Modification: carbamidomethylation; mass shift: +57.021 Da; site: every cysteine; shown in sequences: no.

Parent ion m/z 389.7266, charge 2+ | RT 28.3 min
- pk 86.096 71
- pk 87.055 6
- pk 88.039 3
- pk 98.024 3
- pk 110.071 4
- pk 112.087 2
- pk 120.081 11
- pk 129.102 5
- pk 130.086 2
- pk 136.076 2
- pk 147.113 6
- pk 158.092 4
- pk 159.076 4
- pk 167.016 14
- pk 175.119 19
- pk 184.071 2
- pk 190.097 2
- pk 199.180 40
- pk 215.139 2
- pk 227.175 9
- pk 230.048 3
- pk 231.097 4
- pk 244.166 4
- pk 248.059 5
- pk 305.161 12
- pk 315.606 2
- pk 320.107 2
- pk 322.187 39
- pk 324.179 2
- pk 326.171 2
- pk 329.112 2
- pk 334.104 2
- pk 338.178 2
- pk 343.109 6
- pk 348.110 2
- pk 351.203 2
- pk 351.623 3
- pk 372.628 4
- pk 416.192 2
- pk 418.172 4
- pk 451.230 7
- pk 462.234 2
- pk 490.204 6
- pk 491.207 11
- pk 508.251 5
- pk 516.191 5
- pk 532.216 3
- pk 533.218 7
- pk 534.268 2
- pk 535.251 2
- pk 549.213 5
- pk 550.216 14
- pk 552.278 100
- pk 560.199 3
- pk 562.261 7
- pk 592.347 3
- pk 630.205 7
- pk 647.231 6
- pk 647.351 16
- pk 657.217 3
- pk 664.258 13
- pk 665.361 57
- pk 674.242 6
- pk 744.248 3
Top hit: LSVQGFK, probability 0.75
Fragment annotation:
- pk 86.096 71 Imm-L/I
- pk 87.055 6 unknown
- pk 88.039 3 unknown
- pk 98.024 3 unknown
- pk 110.071 4 unknown
- pk 112.087 2 unknown
- pk 120.081 11 Imm-F
- pk 129.102 5 y1-H2O
- pk 130.086 2 y1-NH3
- pk 136.076 2 unknown
- pk 147.113 6 y1
- pk 158.092 4 unknown
- pk 159.076 4 unknown
- pk 167.016 14 unknown
- pk 175.119 19 unknown
- pk 184.071 2 unknown
- pk 190.097 2 unknown
- pk 199.180 40 unknown
- pk 215.139 2 unknown
- pk 227.175 9 unknown
- pk 230.048 3 unknown
- pk 231.097 4 unknown
- pk 244.166 4 unknown
- pk 248.059 5 unknown
- pk 305.161 12 unknown
- pk 315.606 2 unknown
- pk 320.107 2 unknown
- pk 322.187 39 unknown
- pk 324.179 2 y6-H2O²⁺
- pk 326.171 2 unknown
- pk 329.112 2 unknown
- pk 334.104 2 unknown
- pk 338.178 2 unknown
- pk 343.109 6 unknown
- pk 348.110 2 unknown
- pk 351.203 2 y3
- pk 351.623 3 unknown
- pk 372.628 4 unknown
- pk 416.192 2 unknown
- pk 418.172 4 unknown
- pk 451.230 7 unknown
- pk 462.234 2 y4-NH3
- pk 490.204 6 unknown
- pk 491.207 11 unknown
- pk 508.251 5 unknown
- pk 516.191 5 unknown
- pk 532.216 3 unknown
- pk 533.218 7 unknown
- pk 534.268 2 unknown
- pk 535.251 2 unknown
- pk 549.213 5 unknown
- pk 550.216 14 unknown
- pk 552.278 100 unknown
- pk 560.199 3 unknown
- pk 562.261 7 unknown
- pk 592.347 3 unknown
- pk 630.205 7 unknown
- pk 647.231 6 unknown
- pk 647.351 16 y6-H2O
- pk 657.217 3 unknown
- pk 664.258 13 unknown
- pk 665.361 57 y6
- pk 674.242 6 unknown
- pk 744.248 3 unknown

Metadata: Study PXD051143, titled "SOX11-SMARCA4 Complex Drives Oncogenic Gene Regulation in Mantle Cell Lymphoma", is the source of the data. Biological source: Homo sapiens. Recorded for this sample: strain: JVM2; material: nuclear protein extract; genotype: BioID2-SOX11 fusion; treatment: doxycycline 0.1 ug/mL and biotin 50 uM; time: 24 h; extract: streptavidin pull-down of biotinylated proteins. Digest: trypsin. Fragmentation: HCD; instrument: Orbitrap Fusion Lumos.